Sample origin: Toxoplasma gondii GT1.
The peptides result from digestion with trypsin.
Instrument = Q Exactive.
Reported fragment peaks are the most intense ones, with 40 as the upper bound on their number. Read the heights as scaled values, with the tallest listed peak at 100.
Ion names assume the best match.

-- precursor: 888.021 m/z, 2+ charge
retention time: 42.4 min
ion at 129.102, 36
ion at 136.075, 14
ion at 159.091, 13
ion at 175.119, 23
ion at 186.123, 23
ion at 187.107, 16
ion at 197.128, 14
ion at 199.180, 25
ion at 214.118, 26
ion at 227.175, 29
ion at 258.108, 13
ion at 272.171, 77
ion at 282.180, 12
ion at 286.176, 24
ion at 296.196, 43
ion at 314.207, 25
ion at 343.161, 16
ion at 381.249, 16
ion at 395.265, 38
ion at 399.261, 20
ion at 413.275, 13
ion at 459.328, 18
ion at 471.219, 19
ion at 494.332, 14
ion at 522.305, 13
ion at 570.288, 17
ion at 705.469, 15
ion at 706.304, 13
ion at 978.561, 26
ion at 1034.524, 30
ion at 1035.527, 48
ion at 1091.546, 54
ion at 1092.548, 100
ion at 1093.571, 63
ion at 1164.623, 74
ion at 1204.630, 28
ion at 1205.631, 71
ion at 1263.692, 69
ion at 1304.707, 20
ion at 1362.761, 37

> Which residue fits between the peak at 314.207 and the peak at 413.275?
The interval measures 99.068 and matches valine (V), residue mass 99.068.

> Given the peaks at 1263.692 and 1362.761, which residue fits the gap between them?
That is a gap of 99.069, so it matches valine (V) (residue mass 99.068).

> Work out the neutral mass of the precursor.
By the relation M = (m/z − 1.00728) × 2, M is 1774.027 Da.

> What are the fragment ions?
| m/z | ion |
|---|---|
| 129.10 | y1-H2O+ |
| 199.18 | a2+ |
| 227.18 | b2+ |
| 286.18 | internal SVV |
| 296.20 | b3-H2O+ |
| 314.21 | b3+ |
| 395.27 | b4-H2O+ |
| 399.26 | internal LSVV |
| 413.28 | b4+ |
| 459.33 | y4+ |
| 494.33 | b5-H2O+ |
| 705.47 | y6+ |
| 978.56 | y9+ |
| 1164.62 | y11+ |
| 1263.69 | y12+ |
| 1362.76 | y13+ |

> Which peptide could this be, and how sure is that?
LLSVVVADTGDFVALKK
Confidence in the match: 99%
Probable second peptide in the scan: NVEQVLGPVNSDVFTR, 2+, precursor 887.46. Ions: y1+ 175.12, b2+ 214.12, b3+ 343.16, b4+ 471.22, y4+ 522.31, b5+ 570.29, y9+ 1034.52, y10+ 1091.55, y11+ 1204.63